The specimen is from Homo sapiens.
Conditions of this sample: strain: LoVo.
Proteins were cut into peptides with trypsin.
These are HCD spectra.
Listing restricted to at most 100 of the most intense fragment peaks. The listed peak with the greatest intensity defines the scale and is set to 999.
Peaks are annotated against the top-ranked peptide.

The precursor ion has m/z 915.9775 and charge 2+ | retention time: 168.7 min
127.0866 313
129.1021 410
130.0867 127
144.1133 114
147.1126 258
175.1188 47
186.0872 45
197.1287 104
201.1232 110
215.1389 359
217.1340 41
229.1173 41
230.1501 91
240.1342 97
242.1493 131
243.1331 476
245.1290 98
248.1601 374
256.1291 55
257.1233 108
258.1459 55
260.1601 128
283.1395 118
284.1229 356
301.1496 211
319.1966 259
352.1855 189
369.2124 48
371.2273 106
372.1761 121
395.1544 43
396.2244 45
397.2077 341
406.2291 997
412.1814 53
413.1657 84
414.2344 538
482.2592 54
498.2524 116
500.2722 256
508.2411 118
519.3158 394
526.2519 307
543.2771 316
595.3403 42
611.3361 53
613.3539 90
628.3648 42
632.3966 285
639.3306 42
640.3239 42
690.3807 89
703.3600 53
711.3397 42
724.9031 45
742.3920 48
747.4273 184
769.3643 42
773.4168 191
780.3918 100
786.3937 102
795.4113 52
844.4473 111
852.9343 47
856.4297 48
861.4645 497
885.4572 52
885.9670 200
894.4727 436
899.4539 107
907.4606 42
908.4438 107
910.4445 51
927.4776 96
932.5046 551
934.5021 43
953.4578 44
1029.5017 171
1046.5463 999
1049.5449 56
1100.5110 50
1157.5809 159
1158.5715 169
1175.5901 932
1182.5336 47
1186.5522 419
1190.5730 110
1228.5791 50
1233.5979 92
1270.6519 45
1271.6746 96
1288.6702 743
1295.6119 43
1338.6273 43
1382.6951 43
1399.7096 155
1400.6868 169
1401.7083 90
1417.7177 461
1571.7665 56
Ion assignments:
a1: 129.1021
y1-NH3: 130.0867
y1: 147.1126
internal NA: 186.0872
internal LS: 201.1232
internal EL-CO: 215.1389
internal DL: 229.1173
y2-H2O: 230.1501
internal EL: 243.1331
y2: 248.1601
a2: 258.1459
y3: 319.1966
internal KEL: 371.2273
internal ELE: 372.1761
b3-H2O: 396.2244
b3-NH3: 397.2077
y4: 406.2291
b3: 414.2344
internal EKEL: 500.2722
y5: 519.3158
b4-NH3: 526.2519
b4: 543.2771
y6: 632.3966
b5-NH3: 639.3306
y7: 747.4273
y8-NH3: 844.4473
y8: 861.4645
b7: 899.4539
precursor-NH3++: 907.4606
y9: 932.5046
b8-NH3: 953.4578
y10: 1046.5463
y11-H2O: 1157.5809
y11-NH3: 1158.5715
y11: 1175.5901
b10-NH3: 1182.5336
y12-H2O: 1270.6519
y12: 1288.6702
b11-NH3: 1295.6119
y13-H2O: 1399.7096
y13-NH3: 1400.6868
y13: 1417.7177
Proposed sequence: (+43.01)-LEKELENANDLLSATK (secure, 98%)
Mods: carbamylation on the N-terminus
Chemical formula: C77H131N21O30
Calculated mass: 1829.9371 Da
Explained intensity: 66%
Protein: Nucleoprotein TPR (TPR, P12270)